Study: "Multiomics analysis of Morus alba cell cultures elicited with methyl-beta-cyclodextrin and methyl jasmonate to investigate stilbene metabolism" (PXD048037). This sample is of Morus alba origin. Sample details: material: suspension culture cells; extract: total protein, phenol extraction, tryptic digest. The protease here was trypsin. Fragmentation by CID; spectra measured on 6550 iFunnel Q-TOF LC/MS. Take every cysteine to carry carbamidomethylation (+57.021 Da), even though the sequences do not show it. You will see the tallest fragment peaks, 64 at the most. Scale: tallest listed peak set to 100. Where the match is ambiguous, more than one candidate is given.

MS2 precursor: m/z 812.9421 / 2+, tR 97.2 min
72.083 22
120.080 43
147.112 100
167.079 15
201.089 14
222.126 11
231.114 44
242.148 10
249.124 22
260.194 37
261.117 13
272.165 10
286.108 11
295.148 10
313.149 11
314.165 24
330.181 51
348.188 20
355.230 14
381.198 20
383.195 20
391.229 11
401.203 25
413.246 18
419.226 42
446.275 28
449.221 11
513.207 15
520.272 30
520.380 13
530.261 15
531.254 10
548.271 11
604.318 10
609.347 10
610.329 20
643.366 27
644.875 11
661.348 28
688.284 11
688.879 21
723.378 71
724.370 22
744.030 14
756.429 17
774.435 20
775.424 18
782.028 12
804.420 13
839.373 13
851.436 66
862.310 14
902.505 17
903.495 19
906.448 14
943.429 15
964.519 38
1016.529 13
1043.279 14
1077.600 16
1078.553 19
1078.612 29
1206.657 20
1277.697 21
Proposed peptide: FTVAELIQGGYWLK (0.99)
PTMs: none
Formula: C79H117N17O20
Calculated monoisotopic mass: 1623.8661 Da
Precursor mass error: +2.2 ppm
Backbone bonds with an ion: 11 of 13
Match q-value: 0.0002
From protein: Pectinesterase (L484_012896, W9S4J9)
Measured neutral mass: 1623.870 Da
Fragment annotation: 147.112 is y1, 260.194 is y2, 446.275 is y3, 609.347 is y4, 723.378 is y6, 851.436 is y7, 964.519 is y8, 1077.600 is y9, 1206.657 is y10, 1277.697 is y11, 688.879 is y12++, 249.124 is b2, 348.188 is b3, 419.226 is b4, 548.271 is b5, 661.348 is b6, 774.435 is b7, 902.505 is b8, 1016.529 is b10, 231.114 is b2-H2O, 330.181 is b3-H2O, 530.261 is b5-H2O, 756.429 is b7-H2O, 391.229 is a4, 520.272 is a5, 804.420 is precursor-NH3++, 242.148 is int IQ, 355.230 is int LIQ, 401.203 is int TVAE, 72.083 is imm V, 120.080 is imm F